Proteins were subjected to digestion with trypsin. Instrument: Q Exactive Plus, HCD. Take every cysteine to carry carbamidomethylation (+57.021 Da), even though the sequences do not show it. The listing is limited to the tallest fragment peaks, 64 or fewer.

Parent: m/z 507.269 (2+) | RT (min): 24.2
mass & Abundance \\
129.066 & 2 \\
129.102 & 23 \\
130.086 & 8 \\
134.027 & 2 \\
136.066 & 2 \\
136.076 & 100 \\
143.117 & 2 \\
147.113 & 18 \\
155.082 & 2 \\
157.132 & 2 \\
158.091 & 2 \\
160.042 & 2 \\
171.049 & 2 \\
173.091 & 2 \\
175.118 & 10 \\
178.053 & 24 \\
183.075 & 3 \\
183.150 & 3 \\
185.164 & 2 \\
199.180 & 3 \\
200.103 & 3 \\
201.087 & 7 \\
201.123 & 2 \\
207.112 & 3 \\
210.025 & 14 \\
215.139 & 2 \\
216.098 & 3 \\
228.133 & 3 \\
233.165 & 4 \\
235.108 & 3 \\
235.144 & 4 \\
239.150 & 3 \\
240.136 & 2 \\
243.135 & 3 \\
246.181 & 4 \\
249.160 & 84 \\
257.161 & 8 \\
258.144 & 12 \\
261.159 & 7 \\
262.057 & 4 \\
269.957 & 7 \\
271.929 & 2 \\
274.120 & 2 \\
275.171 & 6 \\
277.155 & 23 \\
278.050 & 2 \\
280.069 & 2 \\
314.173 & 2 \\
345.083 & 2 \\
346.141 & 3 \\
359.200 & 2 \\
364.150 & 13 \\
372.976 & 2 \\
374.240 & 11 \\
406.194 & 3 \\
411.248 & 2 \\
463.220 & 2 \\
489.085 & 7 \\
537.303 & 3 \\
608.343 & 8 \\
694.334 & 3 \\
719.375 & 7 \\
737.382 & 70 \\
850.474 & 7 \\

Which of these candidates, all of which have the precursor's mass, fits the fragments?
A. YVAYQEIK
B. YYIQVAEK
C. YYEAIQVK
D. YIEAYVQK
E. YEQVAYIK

The answer is YIEAYVQK, option D. Tally of matched b and y ions: 2 for A, 2 for B, 4 for C, 9 for D and 2 for E.

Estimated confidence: 99%
Interpreted peaks: 129.102 (y1-H2O), 130.086 (y1-NH3), 136.076 (imm Y), 147.113 (y1), 173.091 (int(EA-CO)), 183.075 (int(EA-H2O)), 201.087 (int(EA)), 207.112 (int(AY-CO)), 215.139 (int(IE-CO)), 228.133 (int(VQ)), 235.108 (int(AY)), 243.135 (int(IE)), 249.160 (a2), 257.161 (y2-H2O), 258.144 (y2-NH3), 275.171 (y2), 277.155 (b2), 314.173 (int(IEA)), 346.141 (int(EAY-H2O)), 364.150 (int(EAY)), 374.240 (y3), 406.194 (b3), 463.220 (int(EAYV)), 537.303 (y4), 608.343 (y5), 719.375 (y6-H2O), 737.382 (y6), 850.474 (y7)